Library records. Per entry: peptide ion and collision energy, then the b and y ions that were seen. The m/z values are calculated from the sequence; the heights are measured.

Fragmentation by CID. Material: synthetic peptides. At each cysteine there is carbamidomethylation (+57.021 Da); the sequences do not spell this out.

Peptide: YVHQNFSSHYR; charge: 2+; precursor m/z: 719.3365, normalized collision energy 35
#1 263.1390/1 b2
#2 338.1823/4 y2
#3 398.6905/1 y6 2+
#4 400.1979/12 b3
#5 475.2412/5 y3
#6 482.2196/1 b8 2+
#7 519.7412/4 y8 2+
#8 528.2565/6 b4
#9 562.2732/6 y4
#10 588.2707/100 y9 2+
#11 632.2807/1 b10 2+
#12 642.2994/6 b5
#13 649.3052/11 y5
#14 789.3679/6 b6
#15 796.3737/10 y6
#16 876.3999/2 b7
#17 910.4166/27 y7
#18 963.4319/1 b8
#19 1038.4752/25 y8
#20 1100.4908/3 b9
#21 1175.5341/4 y9
#22 1263.5542/4 b10
#23 1274.6025/1 y10

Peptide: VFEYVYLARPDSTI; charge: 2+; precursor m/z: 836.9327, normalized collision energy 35
#1 247.1441/1 b2
#2 320.1816/1 y3
#3 376.1867/2 b3
#4 380.2034/1 y7 2+
#5 435.2086/1 y4
#6 518.2771/1 y9 2+
#7 532.2613/62 y5
#8 539.2500/4 b4
#9 571.3057/1 b9 2+
#10 638.3184/7 b5
#11 649.3430/1 y11 2+
#12 677.3455/1 b11 2+
#13 688.3624/39 y6
#14 713.8643/1 y12 2+
#15 720.8615/1 b12 2+
#16 759.3995/20 y7
#17 771.3854/4 b13 2+
#18 787.3985/1 y13 2+
#19 801.3818/8 b6
#20 872.4836/13 y8
#21 914.4658/11 b7
#22 985.5029/25 b8
#23 1035.5470/21 y9
#24 1134.6154/4 y10
#25 1141.6040/100 b9
#26 1238.6569/1 b10
#27 1297.6787/2 y11
#28 1353.6837/1 b11
#29 1426.7213/1 y12
#30 1440.7158/2 b12
#31 1541.7634/1 b13

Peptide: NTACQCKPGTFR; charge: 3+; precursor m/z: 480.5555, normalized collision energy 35
#1 175.1190/2 y1
#2 212.1212/1 y3 2+
#3 216.0979/10 b2
#4 287.1350/3 b3
#5 289.1583/6 y5 2+
#6 322.1874/1 y2
#7 353.2057/5 y6 2+
#8 423.2350/10 y3
#9 432.1786/7 b7 2+
#10 433.2211/5 y7 2+
#11 447.1656/14 b4
#12 480.2565/1 y4
#13 497.2504/5 y8 2+
#14 509.2157/1 b9 2+
#15 559.7395/1 b10 2+
#16 575.2242/1 b5
#17 577.2657/51 y9 2+
#18 577.3093/51 y5
#19 612.7842/100 y10 2+
#20 633.2737/3 b11 2+
#21 663.3081/8 y11 2+
#22 705.4042/1 y6
#23 735.2549/1 b6
#24 863.3499/1 b7
#25 865.4349/1 y7
#26 960.4026/1 b8
#27 993.4935/1 y8

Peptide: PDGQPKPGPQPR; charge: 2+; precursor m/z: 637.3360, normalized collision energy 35
#1 213.0870/2 b2
#2 270.1085/2 b3
#3 272.1717/2 y2
#4 312.1610/1 b6 2+
#5 326.1823/1 y6 2+
#6 390.2298/1 y7 2+
#7 398.1670/14 b4
#8 400.2303/1 y3
#9 438.7561/10 y8 2+
#10 495.2198/2 b5
#11 497.2831/2 y4
#12 501.7538/1 b10 2+
#13 502.7854/1 y9 2+
#14 531.2961/100 y10 2+
#15 554.3045/2 y5
#16 588.8096/8 y11 2+
#17 623.3148/9 b6
#18 651.3573/46 y6
#19 720.3675/1 b7
#20 777.3890/1 b8
#21 779.4523/3 y7
#22 874.4418/1 b9
#23 876.5050/51 y8
#24 1002.5003/2 b10
#25 1004.5636/1 y9
#26 1061.5851/1 y10
#27 1099.5531/1 b11
#28 1176.6119/1 y11

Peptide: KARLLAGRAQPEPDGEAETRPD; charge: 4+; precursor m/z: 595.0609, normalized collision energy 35
#1 194.1030/1 y3 2+
#2 200.1394/1 b2
#3 231.0975/10 y2
#4 235.1659/1 b4 2+
#5 244.6268/1 y4 2+
#6 289.5276/1 b8 3+
#7 291.7079/1 b5 2+
#8 309.1481/2 y5 2+
#9 313.2066/1 b9 3+
#10 327.2265/2 b6 2+
#11 355.8929/2 b10 3+
#12 356.2405/2 b3
#13 387.1987/10 y3
#14 388.2438/3 b11 3+
#15 409.1880/1 y7 2+
#16 433.7878/1 b8 2+
#17 437.6987/3 y8 2+
#18 463.6089/3 b13 3+
#19 469.3063/1 b9 2+
#20 469.3245/1 b4
#21 488.2463/49 y4
#22 495.2122/1 y9 2+
#23 501.9512/8 b14 3+
#24 533.3356/14 b10 2+
#25 556.5922/1 y15 3+
#26 575.5993/2 y16 3+
#27 581.8620/27 b11 2+
#28 587.6516/1 b17 3+
#29 599.2784/7 y17 3+
#30 608.2598/1 y11 2+
#31 617.2889/49 y5
#32 630.6658/22 b18 3+
#33 646.3833/68 b12 2+
#34 653.4457/1 b6
#35 656.7862/1 y12 2+
#36 664.3483/15 b19 3+
#37 688.3260/38 y6
#38 694.9097/1 b13 2+
#39 720.8155/1 y13 2+
#40 726.7014/1 y20 3+
#41 750.3805/5 y21 3+
#42 752.4232/35 b14 2+
#43 756.3340/1 y14 2+
#44 780.9339/23 b15 2+
#45 817.3687/3 y7
#46 834.3846/1 y15 2+
#47 845.4552/100 b16 2+
#48 862.8953/1 y16 2+
#49 866.5683/1 b8
#50 874.3901/4 y8
#51 880.9738/23 b17 2+
#52 898.4139/1 y17 2+
#53 937.6054/1 b9
#54 945.4951/3 b18 2+
#55 989.4171/1 y9
#56 1011.4980/1 y19 2+
#57 1065.6639/1 b10
#58 1086.4698/6 y10
#59 1089.5486/1 y20 2+
#60 1215.5125/1 y11
#61 1312.5652/1 y12

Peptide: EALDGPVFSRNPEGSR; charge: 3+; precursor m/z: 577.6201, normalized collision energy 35
#1 175.1190/1 y1
#2 201.0870/3 b2
#3 262.1510/1 y2
#4 273.1375/26 y5 2+
#5 314.1711/3 b3
#6 319.1725/9 y3
#7 330.1590/3 y6 2+
#8 408.2096/14 y7 2+
#9 429.1980/4 b4
#10 448.2150/5 y4
#11 451.7256/76 y8 2+
#12 486.2195/1 b5
#13 525.2598/88 y9 2+
#14 536.7747/3 b10 2+
#15 545.2678/26 y5
#16 593.7962/1 b11 2+
#17 623.3204/60 y11 2+
#18 651.8311/100 y12 2+
#19 659.3107/9 y6
#20 682.3406/1 b7
#21 706.8439/2 b13 2+
#22 709.3445/98 y13 2+
#23 735.3546/2 b14 2+
#24 765.8866/38 y14 2+
#25 778.8706/1 b15 2+
#26 801.4052/2 y15 2+
#27 815.4119/1 y7
#28 829.4091/1 b8
#29 902.4438/1 y8
#30 1049.5123/1 y9

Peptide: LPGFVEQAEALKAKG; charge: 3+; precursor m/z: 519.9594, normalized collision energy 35
#1 202.1368/1 y4 2+
#2 204.1343/1 y2
#3 211.1441/4 b2
#4 258.6788/1 y5 2+
#5 268.1656/1 b3
#6 275.1714/4 y3
#7 294.1974/4 y6 2+
#8 358.7187/3 y7 2+
#9 394.2372/3 y8 2+
#10 403.2664/6 y4
#11 415.2340/26 b4
#12 458.2665/5 y9 2+
#13 514.3024/1 b5
#14 516.3504/1 y5
#15 522.7878/1 y10 2+
#16 572.3220/16 y11 2+
#17 587.3875/12 y6
#18 642.3533/2 b12 2+
#19 643.3450/5 b6
#20 645.8563/5 y12 2+
#21 674.3670/100 y13 2+
#22 677.8719/2 b13 2+
#23 716.4301/6 y7
#24 722.8934/78 y14 2+
#25 771.4036/8 b7
#26 787.4672/4 y8
#27 842.4407/4 b8
#28 915.5258/1 y9
#29 971.4833/3 b9
#30 1042.5204/2 b10
#31 1044.5684/1 y10
#32 1143.6368/1 y11
#33 1155.6045/1 b11

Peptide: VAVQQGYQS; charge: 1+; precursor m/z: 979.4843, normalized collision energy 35
#1 397.1718/1 y3
#2 398.2398/3 b4
#3 454.1932/1 y4
#4 526.2984/17 b5
#5 582.2518/27 y5
#6 583.3198/9 b6
#7 710.3104/28 y6
#8 746.3832/65 b7
#9 809.3788/19 y7
#10 874.4418/100 b8
#11 880.4159/1 y8

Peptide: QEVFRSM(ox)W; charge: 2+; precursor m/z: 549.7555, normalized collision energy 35
#1 205.0972/55 y1
#2 258.1085/19 b2
#3 298.1365/1 y4 2+
#4 352.1326/21 y2
#5 357.1768/20 b3
#6 371.6707/2 y5 2+
#7 374.1928/1 b6 2+
#8 421.2049/47 y6 2+
#9 439.1646/66 y3
#10 447.7105/21 b7 2+
#11 485.7262/2 y7 2+
#12 504.2453/5 b4
#13 595.2657/97 y4
#14 660.3464/7 b5
#15 742.3341/100 y5
#16 747.3784/3 b6
#17 841.4025/49 y6
#18 894.4138/10 b7
#19 970.4451/2 y7

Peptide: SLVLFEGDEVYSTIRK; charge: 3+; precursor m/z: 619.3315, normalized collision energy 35
#1 201.1234/5 b2
#2 259.1765/1 y4 2+
#3 300.1918/8 b3
#4 302.6925/1 y5 2+
#5 303.2139/1 y2
#6 384.2242/1 y6 2+
#7 413.2758/4 b4
#8 416.2980/1 y3
#9 498.2797/1 y8 2+
#10 517.3456/1 y4
#11 555.7931/2 y9 2+
#12 560.3442/2 b5
#13 584.3038/11 y10 2+
#14 604.3777/2 y5
#15 648.8251/8 y11 2+
#16 689.3868/2 b6
#17 722.3594/62 y12 2+
#18 746.4083/1 b7
#19 767.4410/1 y6
#20 778.9014/39 y13 2+
#21 828.4356/100 y14 2+
#22 855.4409/1 b15 2+
#23 861.4352/1 b8
#24 866.5094/1 y7
#25 884.9776/1 y15 2+
#26 990.4778/1 b9
#27 995.5520/1 y8
#28 1089.5463/1 b10
#29 1110.5790/1 y9
#30 1252.6096/1 b11

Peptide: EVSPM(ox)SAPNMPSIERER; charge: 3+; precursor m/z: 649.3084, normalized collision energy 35
#1 229.1183/3 b2
#2 230.6350/1 y3 2+
#3 295.1562/1 y4 2+
#4 304.1616/1 y2
#5 316.1503/4 b3
#6 351.6983/3 y5 2+
#7 395.2143/4 y6 2+
#8 413.2031/1 b4
#9 443.7407/21 y7 2+
#10 460.2627/2 y3
#11 509.2609/6 y8 2+
#12 560.2385/3 b5
#13 566.2824/7 y9 2+
#14 589.3052/3 y4
#15 614.8088/100 y10 2+
#16 650.3273/1 y11 2+
#17 693.8433/65 y12 2+
#18 702.3893/3 y5
#19 718.3076/2 b7
#20 767.3610/11 y13 2+
#21 789.4213/1 y6
#22 815.8875/82 y14 2+
#23 859.4034/68 y15 2+
#24 886.4031/2 b16 2+
#25 886.4741/2 y7
#26 908.9377/3 y16 2+
#27 929.4033/1 b9
#28 1017.5146/1 y8
#29 1060.4438/1 b10
#30 1131.5575/1 y9
#31 1228.6102/1 y10